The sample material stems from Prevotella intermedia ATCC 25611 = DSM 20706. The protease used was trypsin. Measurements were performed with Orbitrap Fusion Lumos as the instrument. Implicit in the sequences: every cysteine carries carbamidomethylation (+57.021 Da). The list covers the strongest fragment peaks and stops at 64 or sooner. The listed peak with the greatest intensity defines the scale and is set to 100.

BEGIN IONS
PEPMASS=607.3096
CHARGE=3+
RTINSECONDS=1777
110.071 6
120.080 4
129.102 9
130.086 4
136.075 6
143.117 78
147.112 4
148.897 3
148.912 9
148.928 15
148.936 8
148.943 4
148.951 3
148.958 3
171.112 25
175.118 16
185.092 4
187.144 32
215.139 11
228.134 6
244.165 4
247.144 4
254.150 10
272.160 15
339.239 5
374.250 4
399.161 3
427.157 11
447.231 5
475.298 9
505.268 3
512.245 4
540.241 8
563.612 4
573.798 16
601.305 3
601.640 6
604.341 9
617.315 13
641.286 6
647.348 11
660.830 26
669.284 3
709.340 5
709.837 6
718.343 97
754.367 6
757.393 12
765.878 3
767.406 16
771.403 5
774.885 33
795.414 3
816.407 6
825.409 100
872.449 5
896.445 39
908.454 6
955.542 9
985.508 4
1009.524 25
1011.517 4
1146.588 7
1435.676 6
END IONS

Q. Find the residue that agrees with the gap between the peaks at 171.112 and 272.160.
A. For a gap of 101.048, the match is threonine (T), with residue mass 101.048.

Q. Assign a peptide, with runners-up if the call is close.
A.
  GITIN(deam)SSHIEYETAKR - 0.99

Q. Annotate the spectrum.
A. 110.071 imm H, 136.075 imm Y, 143.117 a2, 171.112 b2, 175.118 y1, 187.144 internal IT-CO, 215.139 internal IT, 244.165 a3, 254.150 b3-H2O, 272.160 b3, 374.250 y3, 427.157 internal N(deam)SSH, 475.298 y4, 505.268 y8 2+, 573.798 y9 2+, 601.305 prec-H2O 3+, 601.640 prec-NH3 3+, 604.341 y5, 617.315 y10 2+, 660.830 y11 2+, 709.340 y12-H2O 2+, 709.837 y12-H2O 2+ isotope, 718.343 y12 2+, 765.878 y13-H2O 2+, 767.406 y6, 774.885 y13 2+, 816.407 y14-H2O 2+, 825.409 y14 2+, 896.445 y7, 1009.524 y8, 1146.588 y9, 1435.676 y12

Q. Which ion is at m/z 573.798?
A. The signal at m/z 573.798 corresponds to y9 2+, namely the last 9 residues (HIEYETAKR), charge 2+.

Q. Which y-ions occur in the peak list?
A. y1, y3, y4, y5, y6, y7, y8, y9, y10, y11, y12, y13 and y14.

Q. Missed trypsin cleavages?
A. 1 in total, after K15.